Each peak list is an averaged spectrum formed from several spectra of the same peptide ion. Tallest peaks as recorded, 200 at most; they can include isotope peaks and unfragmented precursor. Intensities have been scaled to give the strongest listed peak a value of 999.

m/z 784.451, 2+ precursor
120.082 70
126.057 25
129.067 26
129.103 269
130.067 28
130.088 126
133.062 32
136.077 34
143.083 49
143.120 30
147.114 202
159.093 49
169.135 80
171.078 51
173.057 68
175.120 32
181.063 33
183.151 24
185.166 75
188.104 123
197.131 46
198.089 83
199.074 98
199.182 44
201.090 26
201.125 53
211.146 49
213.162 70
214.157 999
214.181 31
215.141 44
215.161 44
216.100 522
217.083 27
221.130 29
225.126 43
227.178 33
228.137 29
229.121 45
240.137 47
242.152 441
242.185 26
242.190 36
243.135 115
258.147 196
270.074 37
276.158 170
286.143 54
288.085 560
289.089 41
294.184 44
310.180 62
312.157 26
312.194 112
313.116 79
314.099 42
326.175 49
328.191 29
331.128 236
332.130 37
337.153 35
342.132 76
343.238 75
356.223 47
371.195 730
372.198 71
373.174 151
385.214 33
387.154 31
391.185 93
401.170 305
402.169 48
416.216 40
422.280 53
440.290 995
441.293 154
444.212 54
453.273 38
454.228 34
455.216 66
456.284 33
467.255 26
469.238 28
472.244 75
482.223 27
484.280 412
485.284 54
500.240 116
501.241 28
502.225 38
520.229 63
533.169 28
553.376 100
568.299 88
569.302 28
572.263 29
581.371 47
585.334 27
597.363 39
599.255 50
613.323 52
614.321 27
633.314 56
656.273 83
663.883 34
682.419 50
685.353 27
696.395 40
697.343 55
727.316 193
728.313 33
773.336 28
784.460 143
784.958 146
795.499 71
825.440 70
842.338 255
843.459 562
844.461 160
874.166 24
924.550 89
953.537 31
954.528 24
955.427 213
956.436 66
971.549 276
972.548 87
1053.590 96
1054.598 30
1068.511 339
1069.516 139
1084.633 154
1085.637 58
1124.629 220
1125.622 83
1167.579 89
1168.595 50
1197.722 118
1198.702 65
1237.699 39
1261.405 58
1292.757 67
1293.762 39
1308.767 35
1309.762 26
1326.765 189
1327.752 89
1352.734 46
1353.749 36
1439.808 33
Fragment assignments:
- 129.067: b(1)
- 129.103: y(1)-H2O
- 130.088: y(1)-NH3
- 147.114: y(1)
- 214.157: a(2)
- 215.161: a(2) isotope
- 242.152: b(2)
- 258.147: y(2)-H2O
- 276.158: y(2)
- 356.223: internal LEL
- 371.195: b(3)
- 372.198: b(3) isotope
- 373.174: y(3)-H2O
- 391.185: y(3)
- 453.273: internal PLLE
- 456.284: a(4)
- 484.280: b(4)
- 485.284: b(4) isotope
- 502.225: y(4)-H2O
- 520.229: y(4)
- 568.299: internal PLLED
- 569.302: internal PLLED isotope
- 597.363: b(5)
- 633.314: y(5)
- 663.883: y(11)²⁺
- 697.343: internal PLLEDE
- 784.460: prec²⁺
- 784.958: prec²⁺ isotope
- 825.440: y(7)-H2O
- 843.459: y(7)
- 844.461: y(7) isotope
- 953.537: y(8)-H2O
- 954.528: y(8)-NH3
- 971.549: y(8)
- 972.548: y(8) isotope
- 1084.633: y(9)
- 1085.637: y(9) isotope
- 1197.722: y(10)
- 1292.757: b(11)
- 1293.762: b(11) isotope
- 1326.765: y(11)
- 1327.752: y(11) isotope
ID: [Carbamidomethyl]-ALELLKPLLEDEK
How sure: near certain, 99%
PTMs: carbamidomethylation on the N-terminus | Elemental formula: C71H122N16O23 | Calculated mass: 1566.8869 Da | Protein: DNA polymerase I (polA, P00582)

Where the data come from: The sample analysed here came from Escherichia coli. Note that fragmentation was by HCD.